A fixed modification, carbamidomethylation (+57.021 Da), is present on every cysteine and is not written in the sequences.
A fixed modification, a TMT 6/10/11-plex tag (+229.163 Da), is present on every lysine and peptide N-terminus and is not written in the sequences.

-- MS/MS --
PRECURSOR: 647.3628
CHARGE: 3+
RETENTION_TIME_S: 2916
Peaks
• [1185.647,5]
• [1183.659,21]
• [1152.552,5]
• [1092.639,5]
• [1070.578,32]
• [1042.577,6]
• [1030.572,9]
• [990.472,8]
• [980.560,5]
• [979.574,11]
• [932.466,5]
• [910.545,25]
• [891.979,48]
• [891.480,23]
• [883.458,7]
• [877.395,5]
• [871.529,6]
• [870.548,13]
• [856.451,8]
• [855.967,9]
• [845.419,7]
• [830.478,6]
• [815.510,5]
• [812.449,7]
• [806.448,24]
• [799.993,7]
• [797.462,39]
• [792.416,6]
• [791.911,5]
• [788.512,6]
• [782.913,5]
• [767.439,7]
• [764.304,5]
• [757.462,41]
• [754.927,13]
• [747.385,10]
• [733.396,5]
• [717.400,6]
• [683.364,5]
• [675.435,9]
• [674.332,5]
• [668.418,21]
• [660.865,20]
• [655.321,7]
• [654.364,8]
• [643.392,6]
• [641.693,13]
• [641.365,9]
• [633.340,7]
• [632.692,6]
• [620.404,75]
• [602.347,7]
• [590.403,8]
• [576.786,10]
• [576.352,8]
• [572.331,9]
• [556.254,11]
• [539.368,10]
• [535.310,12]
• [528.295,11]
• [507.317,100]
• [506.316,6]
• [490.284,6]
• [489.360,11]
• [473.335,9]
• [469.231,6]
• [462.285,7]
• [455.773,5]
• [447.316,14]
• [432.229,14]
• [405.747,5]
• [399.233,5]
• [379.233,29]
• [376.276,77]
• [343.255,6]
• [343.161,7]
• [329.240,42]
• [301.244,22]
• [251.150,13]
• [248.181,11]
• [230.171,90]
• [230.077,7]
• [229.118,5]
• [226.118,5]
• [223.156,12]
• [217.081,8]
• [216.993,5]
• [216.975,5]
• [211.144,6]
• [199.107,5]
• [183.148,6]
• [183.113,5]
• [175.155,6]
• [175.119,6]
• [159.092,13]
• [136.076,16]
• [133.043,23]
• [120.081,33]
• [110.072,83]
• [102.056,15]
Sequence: SDNQILTEIVEAK with a sodium ion in place of a proton (+21.982 Da); the site is not settled
Chance of being right: 40%
Close rivals: -
Observed mass: 1939.067 Da
Peak annotations: y1 376.276 | y2 447.316 | y3 576.352 | y4 675.435 | y5 788.512 | y11^2+ 754.927 | y12^2+ 812.449 | b2 432.229 | b4 674.332 | b8 1152.552 | b6-NH3 883.458 | parent-H2O^3+ 641.365 | parent-NH3^3+ 641.693 | immonium E 102.056 | tag ion 230.171

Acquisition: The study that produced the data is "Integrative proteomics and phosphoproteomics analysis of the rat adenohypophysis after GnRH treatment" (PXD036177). The biological source of the sample is Rattus norvegicus. Sample conditions: material: adenohypophysis; multiplexed conditions: negative control and GnRH (gonadorelin) treated. Protease used: trypsin. Note that the data were acquired on Q Exactive HF with HCD fragmentation.